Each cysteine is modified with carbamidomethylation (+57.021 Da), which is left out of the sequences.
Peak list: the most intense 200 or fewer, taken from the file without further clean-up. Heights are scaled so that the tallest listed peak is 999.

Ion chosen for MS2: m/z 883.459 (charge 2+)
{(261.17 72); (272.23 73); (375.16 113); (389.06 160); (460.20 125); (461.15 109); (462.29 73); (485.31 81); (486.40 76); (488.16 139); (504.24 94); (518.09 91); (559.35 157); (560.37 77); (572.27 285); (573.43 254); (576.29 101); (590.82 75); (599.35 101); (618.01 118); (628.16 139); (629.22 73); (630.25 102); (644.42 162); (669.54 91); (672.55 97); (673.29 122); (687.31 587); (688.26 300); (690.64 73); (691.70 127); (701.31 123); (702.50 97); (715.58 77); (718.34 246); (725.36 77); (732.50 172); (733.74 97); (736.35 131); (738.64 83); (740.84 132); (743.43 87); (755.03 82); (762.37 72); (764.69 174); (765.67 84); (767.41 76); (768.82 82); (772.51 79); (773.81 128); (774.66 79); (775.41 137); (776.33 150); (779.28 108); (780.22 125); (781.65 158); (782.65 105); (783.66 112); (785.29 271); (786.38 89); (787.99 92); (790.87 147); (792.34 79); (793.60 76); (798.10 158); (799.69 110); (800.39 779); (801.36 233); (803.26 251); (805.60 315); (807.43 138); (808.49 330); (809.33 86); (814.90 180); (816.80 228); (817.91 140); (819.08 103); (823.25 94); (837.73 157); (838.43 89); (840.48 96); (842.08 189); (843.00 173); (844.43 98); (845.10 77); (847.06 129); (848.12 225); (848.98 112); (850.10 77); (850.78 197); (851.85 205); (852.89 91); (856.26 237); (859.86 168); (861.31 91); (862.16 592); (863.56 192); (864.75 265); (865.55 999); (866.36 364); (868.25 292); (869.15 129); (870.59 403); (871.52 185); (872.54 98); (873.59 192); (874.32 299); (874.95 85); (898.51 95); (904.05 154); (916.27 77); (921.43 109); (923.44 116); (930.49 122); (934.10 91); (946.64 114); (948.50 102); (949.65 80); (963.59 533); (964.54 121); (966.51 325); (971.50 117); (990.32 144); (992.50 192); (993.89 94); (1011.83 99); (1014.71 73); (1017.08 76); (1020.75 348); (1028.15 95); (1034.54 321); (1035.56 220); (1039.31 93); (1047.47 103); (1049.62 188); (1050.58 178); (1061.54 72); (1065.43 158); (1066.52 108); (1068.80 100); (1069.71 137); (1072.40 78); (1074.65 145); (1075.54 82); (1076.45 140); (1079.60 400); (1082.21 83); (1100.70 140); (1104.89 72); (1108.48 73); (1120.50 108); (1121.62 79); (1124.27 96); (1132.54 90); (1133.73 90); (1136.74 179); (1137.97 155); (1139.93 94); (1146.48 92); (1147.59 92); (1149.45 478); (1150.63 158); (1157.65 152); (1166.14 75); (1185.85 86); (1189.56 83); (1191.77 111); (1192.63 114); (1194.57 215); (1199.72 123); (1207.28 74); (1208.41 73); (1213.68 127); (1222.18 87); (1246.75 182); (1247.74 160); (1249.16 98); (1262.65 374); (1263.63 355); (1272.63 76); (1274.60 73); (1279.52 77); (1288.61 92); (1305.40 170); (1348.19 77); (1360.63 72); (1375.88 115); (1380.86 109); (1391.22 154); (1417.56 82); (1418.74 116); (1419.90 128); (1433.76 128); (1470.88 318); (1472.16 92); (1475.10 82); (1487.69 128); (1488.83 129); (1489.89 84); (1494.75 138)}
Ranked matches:
- LGYGLLDAYLN(+0.98)SVNPR - 90%
- LGYGLLDAYLNSVN(+0.98)PR - 5%
The peaks do not settle the modification site.
PTMs: deamidation on N11
Calculated mass: 1764.9046 Da
Explained intensity: 21%
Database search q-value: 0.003
Precursor neutral mass: 1764.903 Da
Order not fixed by the main ion series: L1-L5, V13-N14, P15-R16
Fragment annotation for the leading candidate:
  272.23 y2
  485.31 y4
  504.24 b5
  572.27 y5
  599.35 b6-H2O
  687.31 y6
  688.26 y6 iso1
  800.39 y7
  801.36 y7 iso1
  948.50 b9-H2O
  963.59 y8
  964.54 y8 iso1
  966.51 b9
  1034.54 y9
  1035.56 y9 iso1
  1061.54 b10-H2O
  1079.60 b10
  1132.54 y10-NH3
  1149.45 y10
  1150.63 y10 iso1
  1194.57 b11
  1262.65 y11
  1263.63 y11 iso1
  1494.75 b14

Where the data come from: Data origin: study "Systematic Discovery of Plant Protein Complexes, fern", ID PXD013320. Sample from Ceratopteris richardii. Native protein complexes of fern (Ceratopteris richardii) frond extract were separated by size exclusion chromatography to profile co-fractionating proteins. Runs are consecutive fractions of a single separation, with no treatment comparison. Recorded for this sample: run type: fraction series; material: frond extract; extract: native extract, size exclusion chromatography. Cleavage enzyme: trypsin. The mass spectrometer used for acquisition was Orbitrap Fusion. Expect fragment mass errors of up to 0.5 m/z.